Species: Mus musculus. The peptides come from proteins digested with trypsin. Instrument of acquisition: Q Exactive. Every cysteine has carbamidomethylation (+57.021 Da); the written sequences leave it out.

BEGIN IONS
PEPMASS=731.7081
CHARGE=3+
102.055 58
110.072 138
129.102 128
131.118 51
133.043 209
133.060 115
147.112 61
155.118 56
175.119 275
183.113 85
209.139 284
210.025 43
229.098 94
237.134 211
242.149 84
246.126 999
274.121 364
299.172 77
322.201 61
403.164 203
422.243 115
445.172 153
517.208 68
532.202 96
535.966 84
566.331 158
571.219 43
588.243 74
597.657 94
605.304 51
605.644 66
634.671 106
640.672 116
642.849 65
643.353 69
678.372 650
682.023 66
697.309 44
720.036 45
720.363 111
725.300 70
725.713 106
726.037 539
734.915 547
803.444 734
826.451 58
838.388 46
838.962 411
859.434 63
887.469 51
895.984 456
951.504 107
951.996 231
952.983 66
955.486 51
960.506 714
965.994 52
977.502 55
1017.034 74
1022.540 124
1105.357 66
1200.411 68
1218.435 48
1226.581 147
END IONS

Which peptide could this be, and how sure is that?
CLENAHLAQALEAERQALR 0.99

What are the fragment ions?
175.119 y1+, 322.201 y5++, 422.243 y7++, 642.849 y11++, 678.372 y12++, 734.915 y13++, 803.444 y14++, 838.962 y15++, 895.984 y16++, 597.657 y16+++, 960.506 y17++, 640.672 y17+++, 274.121 b2+, 403.164 b3+, 517.208 b4+, 588.243 b5+, 725.300 b6+, 838.388 b7+, 826.451 y7-NH3+, 955.486 y8-NH3+, 887.469 y16-NH3++, 951.504 y17-H2O++, 951.996 y17-NH3++, 571.219 b5-NH3+, 133.043 a1+, 246.126 a2+, 697.309 a6+, 725.713 precursor-H2O+++, 726.037 precursor-NH3+++, 102.055 imm E, 110.072 imm H, 643.353 y11++ iso1